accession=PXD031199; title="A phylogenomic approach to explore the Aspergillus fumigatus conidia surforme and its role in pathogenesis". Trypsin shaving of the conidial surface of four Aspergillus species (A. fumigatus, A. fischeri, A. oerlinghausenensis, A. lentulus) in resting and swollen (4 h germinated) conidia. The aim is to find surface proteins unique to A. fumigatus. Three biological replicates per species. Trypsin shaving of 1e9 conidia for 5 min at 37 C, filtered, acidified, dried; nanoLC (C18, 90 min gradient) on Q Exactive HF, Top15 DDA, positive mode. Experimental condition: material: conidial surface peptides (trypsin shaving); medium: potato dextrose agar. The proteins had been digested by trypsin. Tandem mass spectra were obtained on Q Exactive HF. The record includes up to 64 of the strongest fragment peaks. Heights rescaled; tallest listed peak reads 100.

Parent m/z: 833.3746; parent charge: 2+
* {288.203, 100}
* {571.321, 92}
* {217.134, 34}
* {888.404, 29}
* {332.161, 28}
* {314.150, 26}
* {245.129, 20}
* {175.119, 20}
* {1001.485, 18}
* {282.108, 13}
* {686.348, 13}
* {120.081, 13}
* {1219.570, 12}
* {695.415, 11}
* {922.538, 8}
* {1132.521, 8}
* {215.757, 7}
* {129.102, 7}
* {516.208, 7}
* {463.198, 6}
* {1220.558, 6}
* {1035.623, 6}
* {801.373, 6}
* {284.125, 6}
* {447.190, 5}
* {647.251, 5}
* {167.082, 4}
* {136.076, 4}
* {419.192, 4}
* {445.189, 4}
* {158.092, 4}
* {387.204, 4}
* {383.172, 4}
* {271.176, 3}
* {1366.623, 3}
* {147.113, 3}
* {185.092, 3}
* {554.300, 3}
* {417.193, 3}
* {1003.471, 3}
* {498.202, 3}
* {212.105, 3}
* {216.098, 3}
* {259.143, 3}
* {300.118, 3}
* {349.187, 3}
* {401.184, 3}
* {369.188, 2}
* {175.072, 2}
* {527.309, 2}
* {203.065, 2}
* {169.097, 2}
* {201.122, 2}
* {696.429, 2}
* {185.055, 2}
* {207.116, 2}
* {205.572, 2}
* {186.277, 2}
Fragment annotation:
175.119  y1 +R
288.203  y2 +I
571.321  y5 +PAD
686.348  y6 +D
801.373  y7 +D
401.184  y7²⁺
888.404  y8 +S
1001.485  y9 +I
1132.521  y10 +M
1219.570  y11 +S
1366.623  y12 +F
203.065  b2 +DS
300.118  b3 +P
447.190  b4 +F
158.092  y1-NH3
271.176  y2-NH3
554.300  y5-NH3
185.055  b2-H2O
282.108  b3-H2O
516.208  b5-H2O
647.251  b6-H2O
175.072  a2
419.192  a4
167.082  internal SP-H2O
169.097  internal PA
185.092  internal SP
201.122  internal IS
217.134  internal PF-CO
245.129  internal PF
284.125  internal DPA
314.150  internal SPF-H2O
332.161  internal SPF
463.198  internal PFSM
120.081  F immonium
Candidates:
#1 DSPFSMISDDPADIR (99%)
Modified residues: none
Formula: C70H108N18O27S
Theoretical neutral mass: 1664.7352 Da
Precursor error: -0.3 ppm
Neutral mass: 1664.735 Da